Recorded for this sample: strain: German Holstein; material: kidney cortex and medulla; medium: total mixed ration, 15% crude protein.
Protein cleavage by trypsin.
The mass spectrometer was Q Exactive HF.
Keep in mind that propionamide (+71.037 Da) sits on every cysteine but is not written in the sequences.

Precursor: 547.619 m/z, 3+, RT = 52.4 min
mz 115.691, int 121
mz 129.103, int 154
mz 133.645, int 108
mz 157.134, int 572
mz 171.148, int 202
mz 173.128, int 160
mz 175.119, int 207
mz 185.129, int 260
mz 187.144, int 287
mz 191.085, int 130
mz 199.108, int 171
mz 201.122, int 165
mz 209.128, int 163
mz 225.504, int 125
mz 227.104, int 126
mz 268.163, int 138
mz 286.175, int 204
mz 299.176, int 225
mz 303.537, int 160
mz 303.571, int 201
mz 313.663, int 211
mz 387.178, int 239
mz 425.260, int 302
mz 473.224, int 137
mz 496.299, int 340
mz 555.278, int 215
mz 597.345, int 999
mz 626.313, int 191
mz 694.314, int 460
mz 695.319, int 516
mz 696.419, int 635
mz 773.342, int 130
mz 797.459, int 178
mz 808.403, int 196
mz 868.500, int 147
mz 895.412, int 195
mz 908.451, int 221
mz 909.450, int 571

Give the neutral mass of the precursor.
Using (m/z − 1.00728) × 3, the mass is 1639.835 Da.

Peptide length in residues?
The peptide is 15 residues long.

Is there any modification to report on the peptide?
Yes. Modification entry: oxidation on M7.

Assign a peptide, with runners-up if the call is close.
TPEQVAM[+15.9949]ATVTALHR (99%)

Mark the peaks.
175.119 -> y1 | 199.108 -> b2 | 268.163 -> internal TAL-H2O | 286.175 -> internal TAL | 299.176 -> y5^2 | 425.260 -> y3 | 496.299 -> y4 | 555.278 -> b5 | 597.345 -> y5 | 626.313 -> b6 | 696.419 -> y6 | 773.342 -> b7 | 797.459 -> y7 | 868.500 -> y8

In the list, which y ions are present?
y1, y3, y4, y5, y6, y7 and y8.

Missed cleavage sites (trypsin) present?
No missed sites.

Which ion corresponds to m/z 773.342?
m/z 773.342 is assigned as b7, that is, the first 7 residues (TPEQVAM), charge 1+.